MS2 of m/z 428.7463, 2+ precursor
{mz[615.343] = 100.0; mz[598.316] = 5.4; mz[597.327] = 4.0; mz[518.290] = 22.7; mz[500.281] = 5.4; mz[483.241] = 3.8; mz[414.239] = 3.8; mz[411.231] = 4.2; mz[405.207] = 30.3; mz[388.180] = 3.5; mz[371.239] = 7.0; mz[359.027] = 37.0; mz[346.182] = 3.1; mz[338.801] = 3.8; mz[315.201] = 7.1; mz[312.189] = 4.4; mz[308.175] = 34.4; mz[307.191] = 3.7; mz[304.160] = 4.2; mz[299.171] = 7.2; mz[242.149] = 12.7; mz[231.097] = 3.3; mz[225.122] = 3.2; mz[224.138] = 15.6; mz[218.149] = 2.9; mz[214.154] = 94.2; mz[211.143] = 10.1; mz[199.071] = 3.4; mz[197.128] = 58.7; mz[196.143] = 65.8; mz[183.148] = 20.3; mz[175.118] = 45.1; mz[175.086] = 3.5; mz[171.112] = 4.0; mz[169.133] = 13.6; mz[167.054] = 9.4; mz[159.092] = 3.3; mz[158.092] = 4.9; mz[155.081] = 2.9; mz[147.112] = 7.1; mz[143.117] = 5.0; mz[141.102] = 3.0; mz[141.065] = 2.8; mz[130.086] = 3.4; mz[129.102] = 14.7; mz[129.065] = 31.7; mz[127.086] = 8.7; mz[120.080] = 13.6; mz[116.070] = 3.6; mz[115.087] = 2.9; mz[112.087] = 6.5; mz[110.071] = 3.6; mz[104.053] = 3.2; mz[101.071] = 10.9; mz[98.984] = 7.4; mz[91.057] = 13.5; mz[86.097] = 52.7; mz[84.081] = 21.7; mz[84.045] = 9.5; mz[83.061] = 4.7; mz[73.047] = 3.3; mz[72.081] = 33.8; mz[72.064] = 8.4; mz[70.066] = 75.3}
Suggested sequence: QIPLTER (99%)
Molecular formula: C37H65N11O12 | Theoretical neutral mass: 855.4814 Da | Precursor mass error: -3.9 ppm | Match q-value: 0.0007 | Taxon: Nitrospira moscoviensis | Measured neutral mass: 855.478 Da
Labelled peaks:
{mz[615.343] = 100.0 y5; mz[598.316] = 5.4 y5-NH3; mz[597.327] = 4.0 y5-H2O; mz[518.290] = 22.7 y4; mz[500.281] = 5.4 y4-H2O; mz[483.241] = 3.8 ?; mz[414.239] = 3.8 ?; mz[411.231] = 4.2 ?; mz[405.207] = 30.3 y3; mz[388.180] = 3.5 y3-NH3; mz[371.239] = 7.0 ?; mz[359.027] = 37.0 ?; mz[346.182] = 3.1 ?; mz[338.801] = 3.8 ?; mz[315.201] = 7.1 ?; mz[312.189] = 4.4 internal PLT; mz[308.175] = 34.4 y5++; mz[307.191] = 3.7 ?; mz[304.160] = 4.2 y2; mz[299.171] = 7.2 y5-H2O++; mz[242.149] = 12.7 b2; mz[231.097] = 3.3 internal TE; mz[225.122] = 3.2 b2-NH3; mz[224.138] = 15.6 b2-H2O; mz[218.149] = 2.9 ?; mz[214.154] = 94.2 a2; mz[211.143] = 10.1 internal IP; mz[199.071] = 3.4 ?; mz[197.128] = 58.7 ?; mz[196.143] = 65.8 ?; mz[183.148] = 20.3 internal IP-CO; mz[175.118] = 45.1 y1; mz[175.086] = 3.5 ?; mz[171.112] = 4.0 ?; mz[169.133] = 13.6 ?; mz[167.054] = 9.4 ?; mz[159.092] = 3.3 ?; mz[158.092] = 4.9 y1-NH3; mz[155.081] = 2.9 ?; mz[147.112] = 7.1 ?; mz[143.117] = 5.0 ?; mz[141.102] = 3.0 ?; mz[141.065] = 2.8 ?; mz[130.086] = 3.4 ?; mz[129.102] = 14.7 ?; mz[129.065] = 31.7 ?; mz[127.086] = 8.7 ?; mz[120.080] = 13.6 ?; mz[116.070] = 3.6 ?; mz[115.087] = 2.9 ?; mz[112.087] = 6.5 R-NH3 immonium; mz[110.071] = 3.6 ?; mz[104.053] = 3.2 ?; mz[101.071] = 10.9 a1; mz[98.984] = 7.4 ?; mz[91.057] = 13.5 ?; mz[86.097] = 52.7 L/I immonium; mz[84.081] = 21.7 ?; mz[84.045] = 9.5 E-H2O immonium; mz[83.061] = 4.7 ?; mz[73.047] = 3.3 ?; mz[72.081] = 33.8 ?; mz[72.064] = 8.4 ?; mz[70.066] = 75.3 P immonium}

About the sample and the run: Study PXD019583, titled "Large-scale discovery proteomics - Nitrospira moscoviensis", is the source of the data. Sample species: Nitrospira moscoviensis. Sample conditions: run type: fraction series; strain: M-1; genome: NZ_CP011801.1; material: cells; medium: NOB mineral salts medium with nitrite; setting: membrane bioreactor, steady state; extract: soluble protein fraction, high pH reversed-phase fractionated; fraction: high pH fraction 2. Digest: trypsin. Instrument of acquisition: Q Exactive.